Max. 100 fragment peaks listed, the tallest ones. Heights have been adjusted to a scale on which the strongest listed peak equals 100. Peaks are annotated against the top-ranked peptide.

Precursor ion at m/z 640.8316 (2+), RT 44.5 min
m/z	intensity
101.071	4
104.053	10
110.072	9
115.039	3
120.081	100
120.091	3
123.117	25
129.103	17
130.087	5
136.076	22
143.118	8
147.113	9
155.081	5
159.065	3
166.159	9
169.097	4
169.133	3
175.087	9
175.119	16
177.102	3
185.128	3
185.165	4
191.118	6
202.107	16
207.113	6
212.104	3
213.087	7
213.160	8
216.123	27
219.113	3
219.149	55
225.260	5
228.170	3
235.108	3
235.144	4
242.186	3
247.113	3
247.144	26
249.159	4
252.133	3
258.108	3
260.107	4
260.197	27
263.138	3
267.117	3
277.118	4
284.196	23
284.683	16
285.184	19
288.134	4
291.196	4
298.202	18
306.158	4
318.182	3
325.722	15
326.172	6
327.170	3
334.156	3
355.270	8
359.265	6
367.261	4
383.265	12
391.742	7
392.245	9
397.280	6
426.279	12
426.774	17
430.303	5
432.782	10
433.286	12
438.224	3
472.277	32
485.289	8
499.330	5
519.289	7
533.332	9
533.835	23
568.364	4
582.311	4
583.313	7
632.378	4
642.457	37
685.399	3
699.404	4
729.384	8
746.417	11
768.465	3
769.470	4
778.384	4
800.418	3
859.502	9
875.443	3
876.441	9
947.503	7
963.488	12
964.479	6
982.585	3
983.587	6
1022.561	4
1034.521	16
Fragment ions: F immonium = 120.081 | a2 = 219.149 | y4 = 472.277 | y2 = 260.197 | b2 = 247.144 | y1-H2O = 129.103 | y9 = 1034.521 | y8 = 963.488 | y7 = 876.441 | y1 = 147.113 | y6 = 729.384 | y5-NH3 = 583.313 | PDL internal = 326.172 | y1-NH3 = 130.087 | Q immonium = 101.071 | b3 = 318.182 | y2-H2O = 242.186
First choice: VFASFEQPDLK - 99%
Formula: C60H89N13O18; Bonds covered: 7 of 10; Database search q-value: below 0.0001

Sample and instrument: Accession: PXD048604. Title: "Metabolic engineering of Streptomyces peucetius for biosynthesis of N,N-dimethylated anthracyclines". Sample: Streptomyces peucetius subsp. caesius. The digesting enzyme was trypsin. Run on Q Exactive HF, fragmented with HCD.